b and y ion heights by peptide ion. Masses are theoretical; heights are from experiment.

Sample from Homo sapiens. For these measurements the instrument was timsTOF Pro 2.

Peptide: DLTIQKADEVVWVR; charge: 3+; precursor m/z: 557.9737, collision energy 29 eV
229.118	21	b2
274.187	16	y2
330.166	16	b3
443.237	33	b8^2
443.250	28	b4
460.267	46	y3
507.759	25	b9^2
551.306	37	y9^2
557.293	19	b10^2
559.335	68	y4
571.309	29	b5
606.827	32	b11^2
615.336	58	y10^2
658.404	47	y5
671.878	22	y11^2
699.404	8	b6
722.401	100	y12^2
749.401	17	b13^2
770.441	18	b7
787.446	18	y6
885.468	23	b8
902.473	24	y7
973.510	17	y8
1014.510	14	b9
1101.605	14	y9
1113.579	8	b10

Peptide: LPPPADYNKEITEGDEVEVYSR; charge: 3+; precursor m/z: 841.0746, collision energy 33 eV
425.214	9	y3
524.283	45	y4
563.282	64	b10^2
591.314	21	b6
653.325	31	y5
670.348	100	b12^2
698.833	63	y12^2
734.870	75	b13^2
752.394	23	y6
820.894	71	b15^2
868.420	59	b8
881.436	35	y7
885.415	41	b16^2
934.949	65	b17^2
965.955	31	y16^2
996.463	35	y8
996.515	21	b9
1023.469	71	y17^2
1049.005	10	b19^2
1053.485	19	y9
1107.513	61	y19^2
1156.040	93	y20^2
1182.527	27	y10
1283.575	23	y11
1396.659	23	y12
1525.702	35	y13

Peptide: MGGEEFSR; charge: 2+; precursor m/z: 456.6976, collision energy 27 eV
246.091	1	b3
262.151	4	y2
375.133	3	b4
409.219	7	y3
504.176	2	b5
538.262	8	y4
651.244	3	b6
667.305	10	y5
724.326	27	y6
781.348	100	y7

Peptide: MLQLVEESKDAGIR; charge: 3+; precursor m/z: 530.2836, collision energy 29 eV
245.132	15	b2
288.203	12	y2
345.224	20	y3
373.190	67	b3
373.711	17	y7^2
416.262	23	y4
438.233	18	y8^2
486.274	13	b4
502.754	12	y9^2
531.289	44	y5
552.288	26	y10^2
585.343	19	b5
608.830	100	y11^2
659.383	36	y6
672.859	87	y12^2
714.385	20	b6
729.402	76	y13^2
746.416	35	y7
875.458	63	y8
930.460	17	b8
1004.501	41	y9
1103.569	25	y10
1216.653	7	y11

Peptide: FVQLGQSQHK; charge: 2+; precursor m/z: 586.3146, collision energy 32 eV
247.144	28	b2
284.172	100	y2
375.203	74	b3
412.230	12	y3
499.262	47	y4
627.321	13	y5
684.342	79	y6
797.426	100	y7
888.457	48	b8
925.485	50	y8
1024.553	11	y9
1025.516	30	b9

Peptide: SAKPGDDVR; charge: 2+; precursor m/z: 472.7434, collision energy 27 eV
274.187	32	y2
287.171	38	b3
561.263	60	y5
658.315	100	y6
671.299	19	b7
770.368	63	b8

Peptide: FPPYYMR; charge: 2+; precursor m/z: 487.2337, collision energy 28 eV
245.128	14	b2
469.223	27	y3
632.286	23	y4
729.339	100	y5
799.348	13	b6
826.392	25	y6

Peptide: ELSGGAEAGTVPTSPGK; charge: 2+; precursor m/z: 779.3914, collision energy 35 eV
243.134	65	b2
301.187	59	y3
387.187	41	b4
388.219	32	y4
444.209	35	b5
515.246	36	b6
586.320	100	y6
644.289	34	b7
685.388	21	y7
715.326	57	b8
772.347	28	b9
843.457	54	y9
914.494	38	y10
972.463	33	b11
1043.537	16	y11
1114.574	7	y12
1170.564	34	b13
1171.595	39	y13
1228.617	14	y14
1257.596	21	b14
1315.649	18	y15

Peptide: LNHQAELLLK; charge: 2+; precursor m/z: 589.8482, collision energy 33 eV
260.197	47	y2
365.193	23	b3
373.281	27	y3
486.365	41	y4
493.252	42	b4
564.289	24	b5
615.408	24	y5
686.445	100	y6
693.331	67	b6
806.416	47	b7
814.503	36	y7
919.500	35	b8
951.562	36	y8
1032.584	17	b9
1065.605	20	y9

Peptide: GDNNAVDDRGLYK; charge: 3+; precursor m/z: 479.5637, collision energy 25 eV
287.099	18	b3
310.176	29	y2
318.695	4	y5^2
376.208	20	y6^2
401.142	30	b4
433.722	28	y7^2
479.205	26	b9^2
480.282	35	y4
483.256	100	y8^2
518.775	97	y9^2
575.796	38	y10^2
632.818	72	y11^2
636.383	7	y5
690.331	41	y12^2
751.410	10	y6
866.437	16	y7
965.505	15	y8
1036.542	4	y9

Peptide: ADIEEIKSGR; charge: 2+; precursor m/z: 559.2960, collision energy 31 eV
232.140	11	y2
300.155	18	b3
319.172	20	y3
429.198	45	b4
447.267	50	y4
558.241	29	b5
560.352	55	y5
671.325	21	b6
689.394	100	y6
818.437	60	y7
931.521	16	y8
1046.548	11	y9

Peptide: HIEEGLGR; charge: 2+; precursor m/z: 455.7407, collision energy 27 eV
251.150	4	b2
380.193	9	b3
402.246	5	y4
509.235	2	b4
531.289	15	y5
566.257	2	b5
660.331	100	y6
679.341	2	b6
736.362	3	b7
773.415	32	y7